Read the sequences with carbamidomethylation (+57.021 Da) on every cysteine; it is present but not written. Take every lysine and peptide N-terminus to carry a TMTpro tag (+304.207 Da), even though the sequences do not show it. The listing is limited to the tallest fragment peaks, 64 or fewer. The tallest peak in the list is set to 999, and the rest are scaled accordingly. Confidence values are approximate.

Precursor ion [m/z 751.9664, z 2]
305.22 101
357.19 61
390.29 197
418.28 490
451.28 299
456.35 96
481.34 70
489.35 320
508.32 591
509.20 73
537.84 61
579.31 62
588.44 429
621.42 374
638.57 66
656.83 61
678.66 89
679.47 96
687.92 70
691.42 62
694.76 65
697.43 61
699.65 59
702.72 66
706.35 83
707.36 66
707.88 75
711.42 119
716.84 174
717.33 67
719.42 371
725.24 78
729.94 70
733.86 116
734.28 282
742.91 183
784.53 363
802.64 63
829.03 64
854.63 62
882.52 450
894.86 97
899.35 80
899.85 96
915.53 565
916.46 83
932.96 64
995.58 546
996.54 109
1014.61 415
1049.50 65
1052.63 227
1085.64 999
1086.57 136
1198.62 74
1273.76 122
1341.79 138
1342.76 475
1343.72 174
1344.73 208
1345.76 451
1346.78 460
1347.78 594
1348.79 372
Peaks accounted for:
- 451.28: y1
- 508.32: y2
- 621.42: y3
- 784.53: y4
- 915.53: y5
- 1014.61: y6
- 1085.64: y7
- 418.28: b1
- 489.35: b2
- 588.44: b3
- 719.42: b4
- 882.52: b5
- 995.58: b6
- 1052.63: b7
- 390.29: a1
- 691.42: a4
- 742.91: p-H2O++
- 509.20: y2 M+1
- 916.46: y5 M+1
- 996.54: b6 M+1
- 1086.57: y7 M+1
First choice: IAVMYLGK [very high, 99%]
PTMs: only the fixed ones
Elemental formula: C58[13C]14H121N11[15N]4O16S
Calculated monoisotopic mass: 1501.9188 Da
Mass error: -0.3 ppm
Explained intensity: 55%
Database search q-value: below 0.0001
Order not shown by the fragments: none

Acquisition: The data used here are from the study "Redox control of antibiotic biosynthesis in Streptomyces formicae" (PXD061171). The material is from Streptomyces formicae. Conditions of this sample: material: whole-cell biomass; medium: SFM agar; time: 5 days growth. enzyme=trypsin. Instrument: Orbitrap Eclipse, CID. Expect fragment mass errors of up to 0.5 m/z.